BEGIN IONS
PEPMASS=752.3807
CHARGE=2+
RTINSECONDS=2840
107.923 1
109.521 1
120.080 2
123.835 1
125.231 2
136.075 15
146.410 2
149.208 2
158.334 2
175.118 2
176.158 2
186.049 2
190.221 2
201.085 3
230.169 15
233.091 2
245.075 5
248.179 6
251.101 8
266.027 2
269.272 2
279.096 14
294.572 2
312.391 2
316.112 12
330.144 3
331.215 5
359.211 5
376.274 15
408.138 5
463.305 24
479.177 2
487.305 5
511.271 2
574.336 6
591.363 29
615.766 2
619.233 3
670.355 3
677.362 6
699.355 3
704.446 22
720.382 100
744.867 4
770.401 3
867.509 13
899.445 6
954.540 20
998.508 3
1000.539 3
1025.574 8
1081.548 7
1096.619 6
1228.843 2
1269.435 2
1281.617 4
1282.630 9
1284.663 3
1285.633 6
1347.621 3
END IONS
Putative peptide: YDEAASYIQSK(tmt) [99%]
Mass error: +0.8 ppm
Matched intensity: 50%
Backbone bonds with an ion: 9 of 10
Source protein: Guanine nucleotide-binding protein G(i) subunit alpha-2 (GNAI2, A0ABI8ARD0)
Protein's organism: Felis catus
Neutral mass: 1502.747 Da
Residues whose order the peaks leave open: Y1-D2
Fragment matches:
ion	m/z
immonium Y	136.075
int. EA	201.085
whole tag	230.169
int. DE	245.075
a2	251.101
b2	279.096
int. DEA	316.112
y1	376.274
b3	408.138
y2	463.305
b4	479.177
y3-NH3	574.336
y3	591.363
b6-H2O	619.233
y4	704.446
y5	867.509
y6	954.540
y7	1025.574
y8	1096.619

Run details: Material from Felis catus was analysed. The sample: material: kidney cortex. Cleavage enzyme: trypsin. MS/MS acquired on Orbitrap Fusion Lumos.